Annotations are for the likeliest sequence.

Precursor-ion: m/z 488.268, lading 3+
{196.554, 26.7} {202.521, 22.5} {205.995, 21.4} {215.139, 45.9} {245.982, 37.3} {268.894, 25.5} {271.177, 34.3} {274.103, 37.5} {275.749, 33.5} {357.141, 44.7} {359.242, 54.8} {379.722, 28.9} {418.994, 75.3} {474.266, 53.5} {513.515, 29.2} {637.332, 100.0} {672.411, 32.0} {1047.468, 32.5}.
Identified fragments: 359.242 -> y3 +AIR | 474.266 -> y4 +D | 637.332 -> y5 +Y | 271.177 -> y2-NH3
Assignment: VTPSISGALYDAIR
Est. probability: 0.60
Other contenders: none of these - 0.40
Observed mass: 1461.782 Da

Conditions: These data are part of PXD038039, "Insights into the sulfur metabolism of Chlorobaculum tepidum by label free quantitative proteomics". In terms of species, the sample is from Chlorobaculum tepidum TLS. The sample: material: extracellular sulfur globules; time: 40 hours post incubation. The digesting enzyme was trypsin. Spectra were acquired by HCD fragmentation.